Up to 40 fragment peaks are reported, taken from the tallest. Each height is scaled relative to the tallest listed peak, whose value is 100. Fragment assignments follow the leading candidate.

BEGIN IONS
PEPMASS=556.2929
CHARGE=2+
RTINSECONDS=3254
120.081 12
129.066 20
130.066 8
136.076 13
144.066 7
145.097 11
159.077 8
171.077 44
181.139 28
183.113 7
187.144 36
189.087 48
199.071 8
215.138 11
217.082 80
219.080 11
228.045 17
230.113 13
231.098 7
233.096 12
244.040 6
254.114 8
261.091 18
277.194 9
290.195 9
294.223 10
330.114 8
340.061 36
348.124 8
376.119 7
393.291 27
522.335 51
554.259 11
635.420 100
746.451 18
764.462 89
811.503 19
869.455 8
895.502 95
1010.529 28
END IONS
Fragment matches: y1 +R[+6.0201] (181.139) | y2 +L (294.223) | y3 +V (393.291) | y4 +E (522.335) | y5 +L (635.420) | y6 +E (764.462) | y7 +M (895.502) | y8 +D (1010.529) | b2 +TD (217.082) | b3 +M (348.124) | y2-NH3 (277.194) | y6-H2O (746.451) | b2-H2O (199.071) | b3-H2O (330.114) | a2 (189.087) | internal ME-CO (233.096) | internal ME (261.091) | internal DME (376.119)
Likeliest peptide: TDMELEVLR[+6.0201]
Chance of being right: 0.99
Modifications: a heavy SILAC label on R9
Mass error: +2.3 ppm
Share of listed intensity explained: 67%
Bonds covered: 8 of 8
Protein: Xaa-Pro dipeptidase (PEPD, P12955)
Location: 188-196
Protein's organism: Homo sapiens
Measured neutral mass: 1110.571 Da

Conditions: Source species: Homo sapiens. The peptides result from digestion with trypsin. Tandem mass spectra were obtained on Q Exactive Plus by means of HCD fragmentation.